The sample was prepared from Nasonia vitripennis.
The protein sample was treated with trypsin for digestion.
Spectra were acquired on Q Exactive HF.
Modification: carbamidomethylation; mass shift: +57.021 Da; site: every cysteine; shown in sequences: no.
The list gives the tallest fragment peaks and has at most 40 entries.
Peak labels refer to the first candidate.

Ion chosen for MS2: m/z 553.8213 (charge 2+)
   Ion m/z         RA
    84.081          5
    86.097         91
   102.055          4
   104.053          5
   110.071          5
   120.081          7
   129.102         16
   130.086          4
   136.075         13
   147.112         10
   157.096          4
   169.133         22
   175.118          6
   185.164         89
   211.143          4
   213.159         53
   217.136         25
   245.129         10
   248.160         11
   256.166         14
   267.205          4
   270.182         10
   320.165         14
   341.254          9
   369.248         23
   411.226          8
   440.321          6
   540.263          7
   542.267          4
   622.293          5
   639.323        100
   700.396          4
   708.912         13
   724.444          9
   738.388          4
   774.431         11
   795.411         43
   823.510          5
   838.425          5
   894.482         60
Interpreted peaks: L/I immonium (86.10); F immonium (120.08); internal VG-28 (129.10); Y immonium (136.08); internal VG (157.10); y1 (175.12); a2 (185.16); b2 (213.16); internal PF (245.13); internal VVG (256.17); y5^2+ (320.17); a4 (341.25); b4 (369.25); y4 (542.27); y5-17 (622.29); y5 (639.32); y6 (738.39); y7 (795.41); y8 (894.48)
Hits:
#1 LVVGVPFYGR	0.99
Mods: none; Molecular formula: C54H83N13O12; Mass error: -0.3 ppm; Matched intensity: 76%; Cleavages seen: 6 of 9; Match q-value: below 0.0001; Neutral mass: 1105.628 Da; Residues whose order the peaks leave open: L1-V2, F7-G9